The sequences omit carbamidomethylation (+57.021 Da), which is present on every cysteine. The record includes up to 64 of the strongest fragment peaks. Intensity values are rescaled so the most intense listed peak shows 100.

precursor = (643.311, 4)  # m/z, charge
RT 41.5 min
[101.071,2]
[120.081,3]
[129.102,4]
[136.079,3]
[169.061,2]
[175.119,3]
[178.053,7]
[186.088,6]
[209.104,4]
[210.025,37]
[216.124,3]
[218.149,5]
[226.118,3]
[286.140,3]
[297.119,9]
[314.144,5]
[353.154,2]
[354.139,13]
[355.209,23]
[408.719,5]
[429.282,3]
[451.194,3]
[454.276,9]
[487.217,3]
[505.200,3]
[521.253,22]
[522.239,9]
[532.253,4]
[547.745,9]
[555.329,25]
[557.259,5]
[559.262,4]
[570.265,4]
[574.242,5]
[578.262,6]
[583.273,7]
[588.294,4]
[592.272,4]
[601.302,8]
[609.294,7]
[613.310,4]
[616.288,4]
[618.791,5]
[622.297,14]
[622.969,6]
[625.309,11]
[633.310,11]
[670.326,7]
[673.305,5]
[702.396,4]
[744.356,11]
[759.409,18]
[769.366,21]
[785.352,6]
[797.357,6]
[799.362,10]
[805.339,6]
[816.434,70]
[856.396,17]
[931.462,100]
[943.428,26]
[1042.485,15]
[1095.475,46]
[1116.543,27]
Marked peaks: 218.149: y2; 355.209: y3; 454.276: y4; 555.329: y5; 702.396: y6; 759.409: y7; 816.434: y8; 408.719: y8++; 931.462: y9; 1116.543: y11; 609.294: y12++; 186.088: b2; 314.144: b3; 129.102: y1-H2O; 1042.485: y10-NH3; 169.061: b2-NH3; 297.119: b3-NH3; 353.154: b4-H2O; 354.139: b4-NH3; 451.194: b5-NH3; 521.253: b6-H2O; 522.239: b6-NH3; 578.262: b7-H2O; 1095.475: b12-NH3; 547.745: b12-H2O++; 101.071: a1; 209.104: internal HA; 226.118: internal GPA; 286.140: internal ADV; 120.081: F immonium
Leading candidate: QGQGPAGSDKADVAATGQN[Deamidated]GGFTVHAK
Confidence: 90%
Mods: deamidation on N19 | Explained intensity: 63% | From protein: Phospholipid/glycerol acyltransferase domain-containing protein (CHLRE_17g707300v5, A0A2K3CPD5) | Order taken from the database: Q1-G2, G4-A15, G17-Q18, A26-K27

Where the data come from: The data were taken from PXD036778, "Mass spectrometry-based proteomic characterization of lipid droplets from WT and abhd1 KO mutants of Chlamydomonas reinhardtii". The sample under study is from Chlamydomonas reinhardtii. The sample: material: isolated lipid droplets; treatment: nitrogen starvation; genotype: abhd1-2 knockout. Protein cleavage by trypsin. Analysis was carried out on Q Exactive HF.